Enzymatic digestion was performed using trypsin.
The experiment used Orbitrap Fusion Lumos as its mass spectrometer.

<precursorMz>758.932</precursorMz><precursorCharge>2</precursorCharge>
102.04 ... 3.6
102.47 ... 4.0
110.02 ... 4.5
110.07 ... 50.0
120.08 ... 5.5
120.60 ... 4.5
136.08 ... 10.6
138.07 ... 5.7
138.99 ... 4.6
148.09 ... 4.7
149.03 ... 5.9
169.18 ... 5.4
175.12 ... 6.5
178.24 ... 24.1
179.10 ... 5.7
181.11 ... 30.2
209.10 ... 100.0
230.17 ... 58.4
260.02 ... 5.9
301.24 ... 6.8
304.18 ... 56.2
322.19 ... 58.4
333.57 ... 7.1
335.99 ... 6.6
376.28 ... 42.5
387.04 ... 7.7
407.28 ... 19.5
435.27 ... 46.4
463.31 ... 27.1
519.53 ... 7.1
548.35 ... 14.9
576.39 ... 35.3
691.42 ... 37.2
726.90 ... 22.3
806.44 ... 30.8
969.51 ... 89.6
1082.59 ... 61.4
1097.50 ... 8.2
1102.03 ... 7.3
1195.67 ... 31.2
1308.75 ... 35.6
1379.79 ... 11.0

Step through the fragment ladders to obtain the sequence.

Precursor record: m/z 758.932 | charge 2+ | neutral mass 1515.849 Da.

From a start of water plus a proton (19.018), the y ions read from the C-terminal end:
y1 376.28: +357.26 = K(+229.16)
y2 463.31: +87.03 = S
y3 576.39: +113.08 = L/I
y4 691.42: +115.03 = D
y5 806.44: +115.02 = D
y6 969.51: +163.07 = Y
y7 1082.59: +113.08 = L/I
y8 1195.67: +113.08 = L/I
y9 1308.75: +113.08 = L/I
y10 1379.79: +71.04 = A
Interval from the last y ion to the full peptide (MH+): 137.07 = H

Take a proton (1.007) as the start and read the b series from the N-terminus:
b2 209.10: +208.09 = perhaps A + H (order unknown)
b3 322.19: +113.09 = L/I
b4 435.27: +113.08 = L/I
b5 548.35: +113.08 = L/I

Match = HALIIYDDLSK(tmt), mass (calc.) = 1515.850 Da. The steps do not tell L from I, so the letters chosen there are not shown by the ladders.

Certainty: very high, 99%
Fragment matches: 209.10 [b2] | 969.51 [y6] | 1082.59 [y7] | 230.17 [intact tag] | 322.19 [b3] | 304.18 [b3-H2O] | 110.07 [Imm-H] | 435.27 [b4] | 376.28 [y1] | 691.42 [y4] | 1308.75 [y9] | 576.39 [y3] | 1195.67 [y8] | 806.44 [y5] | 181.11 [a2] | 463.31 [y2] | 407.28 [a4] | 548.35 [b5] | 1379.79 [y10] | 136.08 [Imm-Y]